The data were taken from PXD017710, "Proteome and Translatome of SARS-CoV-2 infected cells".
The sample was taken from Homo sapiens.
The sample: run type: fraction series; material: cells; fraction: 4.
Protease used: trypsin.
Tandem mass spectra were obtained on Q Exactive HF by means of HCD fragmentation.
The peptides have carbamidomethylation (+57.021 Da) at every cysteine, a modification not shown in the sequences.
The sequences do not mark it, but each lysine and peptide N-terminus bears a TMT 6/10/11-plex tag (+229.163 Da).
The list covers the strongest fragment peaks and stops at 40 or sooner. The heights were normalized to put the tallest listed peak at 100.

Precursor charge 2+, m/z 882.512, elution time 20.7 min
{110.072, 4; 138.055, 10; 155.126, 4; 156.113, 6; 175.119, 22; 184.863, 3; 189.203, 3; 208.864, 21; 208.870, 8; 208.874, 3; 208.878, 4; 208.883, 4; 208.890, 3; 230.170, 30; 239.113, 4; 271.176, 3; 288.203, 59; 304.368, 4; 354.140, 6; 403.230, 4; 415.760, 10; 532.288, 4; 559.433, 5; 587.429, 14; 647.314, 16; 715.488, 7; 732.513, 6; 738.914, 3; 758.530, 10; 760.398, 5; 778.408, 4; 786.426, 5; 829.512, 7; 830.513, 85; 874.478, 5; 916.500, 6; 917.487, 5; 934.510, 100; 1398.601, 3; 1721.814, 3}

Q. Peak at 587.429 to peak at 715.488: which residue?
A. The spacing of 128.059 matches glutamine (Q), whose residue mass is 128.059.

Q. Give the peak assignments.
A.
y1 +R: 175.119
y2 +L: 288.203
y3 +D: 403.230
y8: 934.510
b1 +K: 587.429
b2 +Q: 715.488
b3 +D: 830.513
b9++: 738.914
y2-NH3: 271.176
y8-H2O: 916.500
y8-NH3: 917.487
a1: 559.433
int. TH: 239.113
int. THD: 354.140
int. PPVTH: 532.288
int. PPVTHD: 647.314
Imm-H: 110.072
whole tag: 230.170

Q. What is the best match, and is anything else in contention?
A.
* KQDPPVTHDLR (99%)

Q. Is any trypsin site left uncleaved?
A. Yes, 1; the enzyme did not cut after K1.

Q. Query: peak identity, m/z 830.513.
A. The ion observed at m/z 830.513 is b3. It represents the first 3 residues (KQD), charge 1+.

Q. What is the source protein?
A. DnaJ homolog subfamily B member 1 (DNAJB1, P25685), residues 159 to 169.